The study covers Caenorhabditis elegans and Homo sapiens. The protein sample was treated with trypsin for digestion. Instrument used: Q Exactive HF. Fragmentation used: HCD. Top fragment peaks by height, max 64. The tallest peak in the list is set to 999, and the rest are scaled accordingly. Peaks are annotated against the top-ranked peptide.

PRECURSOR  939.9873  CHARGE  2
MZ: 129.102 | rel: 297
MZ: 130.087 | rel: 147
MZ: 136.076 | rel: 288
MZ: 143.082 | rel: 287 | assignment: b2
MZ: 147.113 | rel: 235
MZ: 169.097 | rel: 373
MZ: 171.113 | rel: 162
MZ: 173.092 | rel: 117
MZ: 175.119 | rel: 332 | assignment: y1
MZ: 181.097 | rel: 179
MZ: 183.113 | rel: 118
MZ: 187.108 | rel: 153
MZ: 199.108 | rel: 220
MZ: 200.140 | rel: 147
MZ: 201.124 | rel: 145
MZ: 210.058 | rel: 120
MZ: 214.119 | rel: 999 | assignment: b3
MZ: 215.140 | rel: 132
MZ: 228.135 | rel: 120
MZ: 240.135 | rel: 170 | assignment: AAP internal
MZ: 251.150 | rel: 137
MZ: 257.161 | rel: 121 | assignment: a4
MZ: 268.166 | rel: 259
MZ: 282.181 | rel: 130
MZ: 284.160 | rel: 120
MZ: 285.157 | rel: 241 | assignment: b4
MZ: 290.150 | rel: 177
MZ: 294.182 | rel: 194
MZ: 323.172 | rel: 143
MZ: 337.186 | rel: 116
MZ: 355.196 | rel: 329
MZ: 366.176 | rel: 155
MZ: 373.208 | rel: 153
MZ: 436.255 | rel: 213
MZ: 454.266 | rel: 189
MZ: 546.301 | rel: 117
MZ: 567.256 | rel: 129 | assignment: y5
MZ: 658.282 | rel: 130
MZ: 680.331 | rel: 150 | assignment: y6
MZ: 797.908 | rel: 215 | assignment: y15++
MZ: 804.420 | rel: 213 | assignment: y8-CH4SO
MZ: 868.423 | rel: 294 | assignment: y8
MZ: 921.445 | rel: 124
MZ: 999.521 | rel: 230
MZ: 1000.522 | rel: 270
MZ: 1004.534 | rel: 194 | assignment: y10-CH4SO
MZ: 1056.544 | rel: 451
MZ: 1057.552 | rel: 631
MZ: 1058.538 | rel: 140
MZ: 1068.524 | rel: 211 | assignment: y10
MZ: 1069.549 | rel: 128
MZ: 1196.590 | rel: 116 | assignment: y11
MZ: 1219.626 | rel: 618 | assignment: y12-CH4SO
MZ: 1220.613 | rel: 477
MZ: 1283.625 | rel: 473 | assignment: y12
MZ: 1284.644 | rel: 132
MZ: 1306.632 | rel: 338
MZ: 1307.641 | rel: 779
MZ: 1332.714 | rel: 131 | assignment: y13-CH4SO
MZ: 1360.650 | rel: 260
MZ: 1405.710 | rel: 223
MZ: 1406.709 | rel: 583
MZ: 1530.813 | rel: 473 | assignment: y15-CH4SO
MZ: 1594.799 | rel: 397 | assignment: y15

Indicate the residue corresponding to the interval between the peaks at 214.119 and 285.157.
Difference 71.038, in line with alanine (A) (residue mass 71.037).

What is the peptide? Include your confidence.
AAAAPTISQSISTLTSGM(+15.99)R [99%]
Likely interfering peptide: ATLSVVSYGPQEVSNGLR, 2+, precursor 938.99. Ions: 173.092: b2; 373.208: b4; 546.301: y5; 999.521: y9; 1056.544: y10; 1306.632: y12; 1405.710: y13